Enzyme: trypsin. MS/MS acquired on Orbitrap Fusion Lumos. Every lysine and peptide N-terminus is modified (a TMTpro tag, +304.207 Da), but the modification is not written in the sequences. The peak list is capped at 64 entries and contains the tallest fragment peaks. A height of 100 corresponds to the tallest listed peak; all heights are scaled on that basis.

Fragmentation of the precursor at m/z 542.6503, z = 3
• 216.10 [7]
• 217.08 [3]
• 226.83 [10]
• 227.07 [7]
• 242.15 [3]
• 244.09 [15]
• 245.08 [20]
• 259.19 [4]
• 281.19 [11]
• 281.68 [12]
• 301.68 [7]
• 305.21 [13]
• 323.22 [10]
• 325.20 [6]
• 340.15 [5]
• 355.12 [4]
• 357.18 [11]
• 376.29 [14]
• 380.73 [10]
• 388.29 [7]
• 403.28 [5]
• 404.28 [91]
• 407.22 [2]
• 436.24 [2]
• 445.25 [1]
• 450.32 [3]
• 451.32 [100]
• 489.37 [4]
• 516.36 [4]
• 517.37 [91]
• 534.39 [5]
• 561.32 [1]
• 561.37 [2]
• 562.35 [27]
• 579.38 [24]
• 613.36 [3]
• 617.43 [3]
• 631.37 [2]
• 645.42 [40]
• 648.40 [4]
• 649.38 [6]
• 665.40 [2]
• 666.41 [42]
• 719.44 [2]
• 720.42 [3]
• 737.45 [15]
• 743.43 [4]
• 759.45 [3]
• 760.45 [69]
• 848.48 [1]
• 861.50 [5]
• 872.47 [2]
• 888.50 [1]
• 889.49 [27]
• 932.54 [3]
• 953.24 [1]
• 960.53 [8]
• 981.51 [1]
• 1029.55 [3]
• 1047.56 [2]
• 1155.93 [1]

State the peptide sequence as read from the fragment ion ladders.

A precursor at m/z 542.6503 with charge 3+ means a neutral mass of 1624.929 Da.

y ladder (C-terminus first), start = water + proton (19.018):
y1 451.32: +432.30 = K(+304.21)
y2 579.38: +128.06 = Q
y3 666.41: +87.03 = S
y4 737.45: +71.04 = A
y6 981.51: +244.06 = a gap consistent with D + E
Spacing between the final y ion and MH+: 644.43 = a gap of unknown composition

The b series is read from the N-terminus and starts from a proton (1.007):
b1 404.28: +403.27 = V with the terminal +304.21
b2 517.37: +113.09 = L/I
b3 645.42: +128.05 = Q
b4 760.45: +115.03 = D
b5 889.49: +129.04 = E
b6 960.53: +71.04 = A
b7 1047.56: +87.03 = S
Delta mass, final b ion to full peptide (MH+ minus water): 560.37 = a gap consistent with K(+304.21) + Q

Calculated mass 1624.928 Da; matched peptide VIQDEASQK. The masses do not tell L from I, so that choice is not read from the ladders.

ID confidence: confident, 99%
Peak labels: internal SQ (216.10) | internal DE-CO (217.08) | internal DE-H2O (227.07) | internal IQ (242.15) | internal QD (244.09) | internal DE (245.08) | y2-NH3++ (281.68) | cleaved tag (305.21) | y3-NH3++ (325.20) | internal IQD (357.18) | a1 (376.29) | b1 (404.28) | y1 (451.32) | a2 (489.37) | b2 (517.37) | y2-H2O (561.37) | y2-NH3 (562.35) | y2 (579.38) | a3 (617.43) | b3 (645.42) | y3-H2O (648.40) | y3-NH3 (649.38) | y3 (666.41) | y4-H2O (719.44) | y4-NH3 (720.42) | y4 (737.45) | b4-NH3 (743.43) | b4 (760.45) | y5-H2O (848.48) | a5 (861.50) | b5-NH3 (872.47) | b5 (889.49) | a6 (932.54) | b6 (960.53) | y6 (981.51) | b7-H2O (1029.55) | b7 (1047.56)